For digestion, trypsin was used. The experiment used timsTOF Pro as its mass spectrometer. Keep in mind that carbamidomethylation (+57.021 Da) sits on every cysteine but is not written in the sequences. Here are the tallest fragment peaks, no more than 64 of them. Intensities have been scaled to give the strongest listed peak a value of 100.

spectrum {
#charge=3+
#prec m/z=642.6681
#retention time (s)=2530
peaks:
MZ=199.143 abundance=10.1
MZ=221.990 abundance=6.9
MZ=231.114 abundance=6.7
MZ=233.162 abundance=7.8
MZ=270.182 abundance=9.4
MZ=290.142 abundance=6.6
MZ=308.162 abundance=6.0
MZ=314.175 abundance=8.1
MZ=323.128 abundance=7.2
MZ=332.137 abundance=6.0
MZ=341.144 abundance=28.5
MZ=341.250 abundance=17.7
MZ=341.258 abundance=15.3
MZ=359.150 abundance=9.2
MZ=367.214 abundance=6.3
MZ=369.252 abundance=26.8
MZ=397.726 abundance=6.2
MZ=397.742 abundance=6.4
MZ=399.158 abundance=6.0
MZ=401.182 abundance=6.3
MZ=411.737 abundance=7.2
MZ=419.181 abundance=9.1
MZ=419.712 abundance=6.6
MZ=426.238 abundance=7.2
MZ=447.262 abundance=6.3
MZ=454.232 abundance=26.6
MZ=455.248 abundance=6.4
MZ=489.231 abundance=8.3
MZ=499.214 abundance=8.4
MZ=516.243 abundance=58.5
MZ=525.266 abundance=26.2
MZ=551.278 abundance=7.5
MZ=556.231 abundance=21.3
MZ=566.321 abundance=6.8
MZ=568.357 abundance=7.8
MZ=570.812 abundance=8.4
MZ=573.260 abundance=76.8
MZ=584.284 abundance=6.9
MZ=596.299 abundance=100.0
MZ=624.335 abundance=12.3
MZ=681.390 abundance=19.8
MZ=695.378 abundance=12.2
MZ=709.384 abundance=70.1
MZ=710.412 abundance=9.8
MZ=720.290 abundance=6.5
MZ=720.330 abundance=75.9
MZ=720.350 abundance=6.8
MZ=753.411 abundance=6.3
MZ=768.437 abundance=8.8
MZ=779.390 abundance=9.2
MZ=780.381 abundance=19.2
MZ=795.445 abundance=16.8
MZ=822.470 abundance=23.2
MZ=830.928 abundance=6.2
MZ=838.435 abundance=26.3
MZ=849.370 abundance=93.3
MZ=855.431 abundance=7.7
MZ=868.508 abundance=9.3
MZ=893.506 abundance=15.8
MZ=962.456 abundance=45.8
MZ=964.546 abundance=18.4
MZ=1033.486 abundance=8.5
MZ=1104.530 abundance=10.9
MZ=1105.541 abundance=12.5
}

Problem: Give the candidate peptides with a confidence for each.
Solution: VVAVPGGEIAALEFGPEDR (prob. 0.99)

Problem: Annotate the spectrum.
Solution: {"b2": 199.143, "b3": 270.182, "y2": 290.142, "internal PGGE": 341.144, "b4": 369.252, "y3-H2O": 401.182, "y3": 419.181, "internal PGGEI": 454.232, "y4-NH3": 499.214, "y4": 516.243, "internal PGGEIA": 525.266, "y5-NH3": 556.231, "y5": 573.260, "a8": 681.390, "b8": 709.384, "y6": 720.330, "y15²⁺": 779.390, "b9": 822.470, "y7": 849.370, "y17-H2O²⁺": 855.431, "b10": 893.506, "y8": 962.456, "b11": 964.546, "y9": 1033.486, "y10": 1104.530, "y10 M+1": 1105.541}

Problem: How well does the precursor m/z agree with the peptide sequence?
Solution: Error -3.6 ppm vs. calculated m/z 642.6704.

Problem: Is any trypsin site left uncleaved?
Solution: Missed cleavages: none.

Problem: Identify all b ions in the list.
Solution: b2, b3, b4, b8, b9, b10 and b11.